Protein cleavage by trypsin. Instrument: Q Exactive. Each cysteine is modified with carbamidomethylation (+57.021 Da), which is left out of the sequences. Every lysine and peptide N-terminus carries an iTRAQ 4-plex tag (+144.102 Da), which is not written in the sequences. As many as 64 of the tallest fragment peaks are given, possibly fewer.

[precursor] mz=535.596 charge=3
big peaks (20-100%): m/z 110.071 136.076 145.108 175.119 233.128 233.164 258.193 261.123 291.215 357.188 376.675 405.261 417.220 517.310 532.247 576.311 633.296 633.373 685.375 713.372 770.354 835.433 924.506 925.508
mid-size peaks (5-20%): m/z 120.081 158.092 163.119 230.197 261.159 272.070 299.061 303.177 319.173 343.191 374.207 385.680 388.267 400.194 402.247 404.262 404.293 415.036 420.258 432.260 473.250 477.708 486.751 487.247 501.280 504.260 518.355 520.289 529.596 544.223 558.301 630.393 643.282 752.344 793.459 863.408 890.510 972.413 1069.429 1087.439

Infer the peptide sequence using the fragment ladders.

Precursor record: m/z 535.596 | charge 3+ | neutral mass 1603.766 Da.

y ions in order from the C-terminus, measured from water plus a proton (19.018):
y1 175.119: +156.101 = R
y2 303.177: +128.058 = Q
y3 417.220: +114.043 = N
y4 532.247: +115.027 = D
y5 633.296: +101.049 = T
y6 770.354: +137.058 = H
y8 972.413: +202.059 = tentatively A + M, or D + S, order unknown
y9 1087.439: +115.026 = D
Interval from the last y ion to the full peptide (MH+): 517.33 = tentatively K(+144.10) + T, after taking off the terminal +144.10, order unknown

b series, read from the N-terminus, starting from a proton (1.007):
b1 258.193: +257.186 = L/I with the terminal +144.10
b2 405.261: +147.068 = F
b4 633.373: +228.112 = tentatively D + L/I, or E + V, or M + P, order unknown
b6 835.433: +202.060 = tentatively A + M, or D + S, order unknown

From b 405.261, y 1087.439 and the neutral mass: 113.08 = L/I

These steps get as far as LFLD[202.060 Da]HTDNQR, leaving the gaps open. Each L may be isoleucine.

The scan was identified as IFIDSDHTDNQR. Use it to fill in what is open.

- SD: calculated 202.059, observed 202.060
Calculated mass 1603.771 Da; observed 1603.766 Da.

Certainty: 99%
What each peak is: 110.071 -> immonium H; 120.081 -> immonium F; 145.108 -> intact tag; 158.092 -> y1-NH3; 175.119 -> y1; 230.197 -> a1; 233.164 -> internal-FI-CO; 258.193 -> b1; 261.159 -> internal-FI; 303.177 -> y2; 376.675 -> y6-H2O^2+; 385.680 -> y6^2+; 400.194 -> y3-NH3; 405.261 -> b2; 417.220 -> y3; 477.708 -> y8-H2O^2+; 486.751 -> b7^2+; 529.596 -> p-H2O^3+; 532.247 -> y4; 544.223 -> y9^2+; 633.296 -> y5; 633.373 -> b4; 752.344 -> y6-H2O; 770.354 -> y6; 835.433 -> b6; 972.413 -> y8; 1069.429 -> y9-H2O; 1087.439 -> y9